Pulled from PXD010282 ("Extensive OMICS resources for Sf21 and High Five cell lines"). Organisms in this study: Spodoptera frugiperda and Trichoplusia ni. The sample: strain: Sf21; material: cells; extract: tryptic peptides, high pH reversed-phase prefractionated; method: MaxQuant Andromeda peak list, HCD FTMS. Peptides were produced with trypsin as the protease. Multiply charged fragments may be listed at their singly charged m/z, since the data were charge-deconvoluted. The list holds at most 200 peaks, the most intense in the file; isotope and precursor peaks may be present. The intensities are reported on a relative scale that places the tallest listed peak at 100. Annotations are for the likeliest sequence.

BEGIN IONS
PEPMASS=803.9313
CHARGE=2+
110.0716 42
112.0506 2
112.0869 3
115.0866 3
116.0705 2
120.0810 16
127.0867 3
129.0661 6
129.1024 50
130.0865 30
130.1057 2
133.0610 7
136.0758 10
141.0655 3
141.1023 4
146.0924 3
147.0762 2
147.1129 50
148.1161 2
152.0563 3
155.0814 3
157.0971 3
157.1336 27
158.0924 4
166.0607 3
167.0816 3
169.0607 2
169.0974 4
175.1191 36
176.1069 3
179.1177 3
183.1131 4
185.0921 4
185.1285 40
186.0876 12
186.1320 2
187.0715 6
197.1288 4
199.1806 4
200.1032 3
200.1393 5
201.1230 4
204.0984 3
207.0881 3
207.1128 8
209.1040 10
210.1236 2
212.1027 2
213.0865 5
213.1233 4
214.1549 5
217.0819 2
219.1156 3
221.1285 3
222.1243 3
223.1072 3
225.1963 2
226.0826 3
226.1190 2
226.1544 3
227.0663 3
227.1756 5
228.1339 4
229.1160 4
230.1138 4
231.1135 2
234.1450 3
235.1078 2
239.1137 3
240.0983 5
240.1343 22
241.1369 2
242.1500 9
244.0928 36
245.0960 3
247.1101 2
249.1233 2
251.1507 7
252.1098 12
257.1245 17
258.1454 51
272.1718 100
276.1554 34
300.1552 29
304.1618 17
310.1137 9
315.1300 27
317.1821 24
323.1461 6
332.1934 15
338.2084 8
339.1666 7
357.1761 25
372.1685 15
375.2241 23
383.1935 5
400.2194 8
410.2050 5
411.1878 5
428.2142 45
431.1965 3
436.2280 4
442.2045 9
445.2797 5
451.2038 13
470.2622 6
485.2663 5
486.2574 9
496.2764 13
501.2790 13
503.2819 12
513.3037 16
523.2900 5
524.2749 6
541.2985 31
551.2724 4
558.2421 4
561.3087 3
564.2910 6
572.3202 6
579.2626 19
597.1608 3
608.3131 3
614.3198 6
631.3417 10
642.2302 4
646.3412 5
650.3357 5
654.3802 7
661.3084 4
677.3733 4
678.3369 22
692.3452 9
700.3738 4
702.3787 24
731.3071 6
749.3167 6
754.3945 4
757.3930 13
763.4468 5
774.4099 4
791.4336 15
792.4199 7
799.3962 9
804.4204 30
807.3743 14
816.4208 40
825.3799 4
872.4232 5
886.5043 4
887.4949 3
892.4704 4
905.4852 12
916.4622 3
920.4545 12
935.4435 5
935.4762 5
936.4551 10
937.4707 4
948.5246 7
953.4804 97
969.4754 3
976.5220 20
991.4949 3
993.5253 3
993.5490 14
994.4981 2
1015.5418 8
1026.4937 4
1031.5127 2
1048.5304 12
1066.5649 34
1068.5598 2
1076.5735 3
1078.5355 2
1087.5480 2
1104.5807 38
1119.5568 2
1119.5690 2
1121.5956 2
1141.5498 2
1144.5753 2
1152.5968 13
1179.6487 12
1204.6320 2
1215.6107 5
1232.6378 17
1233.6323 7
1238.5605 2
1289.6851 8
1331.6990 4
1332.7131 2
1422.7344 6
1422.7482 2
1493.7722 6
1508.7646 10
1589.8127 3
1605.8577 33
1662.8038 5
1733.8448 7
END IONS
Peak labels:
* 147.11 = y1 +K
* 276.16 = y2 +E
* 375.22 = y3 +V
* 503.28 = y4 +Q
* 631.34 = y5 +Q
* 702.38 = y6 +A
* 816.42 = y7 +N
* 953.48 = y8 +H
* 1066.56 = y9 +I
* 1179.65 = y10 +L
* 1422.73 = y12 +DQ
* 1493.77 = y13 +A
* 185.13 = b2 +LA
* 300.16 = b3 +D
* 428.21 = b4 +Q
* 541.30 = b5 +L
* 654.38 = b6 +I
* 905.49 = b8 +HN
* 976.52 = b9 +A
* 1104.58 = b10 +Q
* 1232.64 = b11 +Q
* 1331.70 = b12 +V
* 129.10 = y1-H2O
* 130.09 = y1-NH3
* 258.15 = y2-H2O
* 486.26 = y4-NH3
* 614.32 = y5-NH3
* 799.40 = y7-NH3
* 935.48 = y8-H2O
* 936.46 = y8-NH3
* 1289.69 = y11-H2O
* 410.21 = b4-H2O
* 411.19 = b4-NH3
* 523.29 = b5-H2O
* 524.27 = b5-NH3
* 774.41 = b7-NH3
* 1087.55 = b10-NH3
* 1215.61 = b11-NH3
* 608.31 = b11-NH3++
* 157.13 = a2
* 400.22 = a4
* 513.30 = a5
* 948.52 = a9
* 158.09 = int. NA-CO
* 186.09 = int. NA
* 187.07 = int. AD
* 199.18 = int. LI-CO
* 200.10 = int. AQ
* 200.14 = int. QV-CO
* 214.15 = int. QL-CO
* 227.18 = int. LI
* 228.13 = int. QV
* 242.15 = int. QL
* 244.09 = int. DQ
* 251.15 = int. IH
* 252.11 = int. HN
* 257.12 = int. QQ
* 315.13 = int. ADQ
* 323.15 = int. HNA
* 357.18 = int. DQL
* 436.23 = int. IHNA
* 442.20 = int. NAQQ
* 451.20 = int. HNAQ
* 470.26 = int. DQLI
* 110.07 = imm(H)
* 130.11 = y1-H2O isotope
* 148.12 = y1 isotope
* 186.13 = b2 isotope
* 245.10 = int. DQ isotope
* 1233.63 = b11 isotope
* 1332.71 = b12 isotope
Peptide matches:
- LADQLIHNAQQVEK (high, 99%)
Chemical formula: C69H115N21O23 | Explained intensity: 56% | Backbone bonds with an ion: 13 of 13 | Neutral mass: 1605.848 Da